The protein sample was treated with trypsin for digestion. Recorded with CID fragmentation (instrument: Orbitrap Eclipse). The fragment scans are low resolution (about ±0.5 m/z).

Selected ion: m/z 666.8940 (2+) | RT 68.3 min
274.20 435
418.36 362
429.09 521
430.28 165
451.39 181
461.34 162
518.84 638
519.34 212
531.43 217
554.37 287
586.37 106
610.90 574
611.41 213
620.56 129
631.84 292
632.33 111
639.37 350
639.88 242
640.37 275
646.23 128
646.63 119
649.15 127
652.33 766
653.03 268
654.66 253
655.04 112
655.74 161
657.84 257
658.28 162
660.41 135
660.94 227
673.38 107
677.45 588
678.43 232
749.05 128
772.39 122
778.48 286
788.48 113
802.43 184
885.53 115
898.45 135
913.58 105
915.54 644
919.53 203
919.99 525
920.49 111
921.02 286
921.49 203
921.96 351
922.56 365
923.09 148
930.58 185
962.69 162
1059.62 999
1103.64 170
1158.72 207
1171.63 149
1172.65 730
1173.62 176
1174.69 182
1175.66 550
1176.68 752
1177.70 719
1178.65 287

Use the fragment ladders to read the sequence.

In neutral form, the 2+ precursor at m/z 666.8940 has a mass of 1331.773 Da.

y-ion series, C-terminus onward, starting at 19.018 (water plus a proton):
y2 274.20: +255.18 = possibly R + V
y(n) 673.38: +399.18 = an unread stretch
y(n) 802.43: +129.05 = E
y(n) 915.54: +113.11 = L/I
The gap from the last y ion to the whole peptide (MH+) is 417.24, which corresponds to L/I with the terminal +304.21

b ladder, read from the N-terminal end, beginning with a proton (1.007):
b1 418.36: +417.35 = L/I with the terminal +304.21
b2 531.43: +113.07 = L/I
b3 660.41: +128.98 = E
b4 788.48: +128.07 = Q
b6 930.58: +142.10 = possibly A + A
b7 1059.62: +129.04 = E
b8 1158.72: +99.10 = V
Step from the final b ion to the whole peptide (MH+ - H2O): 156.05 = R

So far the sequence reads (tmtpro)-LLEQ[142.10 Da]EVR, with masses in place of the unread parts. L is written for L/I.

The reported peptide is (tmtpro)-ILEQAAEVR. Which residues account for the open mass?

AA accounts for the 142.10 gap (calc. 142.074).
Total: 1331.773 Da calculated, 1331.773 Da from the precursor.

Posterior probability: 0.99
Annotation:
- 274.20: y(2)
- 418.36: b(1)
- 531.43: b(2)
- 632.33: a(3)
- 657.84: precursor-18^2+
- 660.41: b(3)
- 673.38: y(6)
- 788.48: b(4)
- 802.43: y(7)
- 898.45: y(8)-17
- 913.58: b(6)-17
- 915.54: y(8)
- 930.58: b(6)
- 1059.62: b(7)
- 1158.72: b(8)